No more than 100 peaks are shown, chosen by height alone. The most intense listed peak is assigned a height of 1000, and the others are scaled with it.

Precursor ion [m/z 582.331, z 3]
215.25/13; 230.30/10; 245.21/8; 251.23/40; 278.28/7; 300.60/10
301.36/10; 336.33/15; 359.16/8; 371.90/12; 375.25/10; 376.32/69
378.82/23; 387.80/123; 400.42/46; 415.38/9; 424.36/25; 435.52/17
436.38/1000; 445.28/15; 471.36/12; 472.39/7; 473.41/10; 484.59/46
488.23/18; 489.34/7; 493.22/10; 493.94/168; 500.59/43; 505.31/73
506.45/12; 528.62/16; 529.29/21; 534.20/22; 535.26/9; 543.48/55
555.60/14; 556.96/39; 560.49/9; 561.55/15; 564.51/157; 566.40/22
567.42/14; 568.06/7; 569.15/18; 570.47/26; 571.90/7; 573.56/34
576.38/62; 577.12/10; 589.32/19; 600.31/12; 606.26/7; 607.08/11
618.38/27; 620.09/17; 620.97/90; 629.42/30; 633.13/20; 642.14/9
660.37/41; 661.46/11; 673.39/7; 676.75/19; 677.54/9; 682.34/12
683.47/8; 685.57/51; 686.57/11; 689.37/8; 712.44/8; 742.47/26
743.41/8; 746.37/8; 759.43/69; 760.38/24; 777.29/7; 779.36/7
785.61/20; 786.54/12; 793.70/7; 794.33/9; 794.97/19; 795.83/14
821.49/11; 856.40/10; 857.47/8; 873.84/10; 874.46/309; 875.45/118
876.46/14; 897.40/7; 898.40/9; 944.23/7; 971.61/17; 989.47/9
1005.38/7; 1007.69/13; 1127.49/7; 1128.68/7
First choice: (+229.16)-RDVVGN(+0.98)DVATILSR
Match confidence: 98%
Formula: C71[13C]4H130N21[15N]O25
Monoisotopic mass: 1743.9682 Da
Organism: Homo sapiens
Peaks accounted for:
660.37 → y_6
759.43 → y_7
874.46 → y_8
573.56 → y_11^2
251.23 → b_2^2
378.82 → b_5^2
436.38 → b_6^2
493.94 → b_7^2
543.48 → b_8^2
629.42 → b_10^2
564.51 → y_11-H2O^2
576.38 → precursor-H2O^3
661.46 → y_6 M+1
760.38 → y_7 M+1
875.45 → y_8 M+1

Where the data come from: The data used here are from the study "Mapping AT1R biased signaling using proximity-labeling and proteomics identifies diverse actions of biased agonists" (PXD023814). Taxonomy: Homo sapiens. Conditions of this sample: material: cells (streptavidin-enriched proximity-labeled proteins); genotype: doxycycline-inducible AT1R-APEX overexpression; extract: biotin-streptavidin enrichment; method: TMT multiplexed labeling, Orbitrap. The digestion used trypsin. Fragmentation technique: CID. Expect fragment mass errors of up to 0.5 m/z.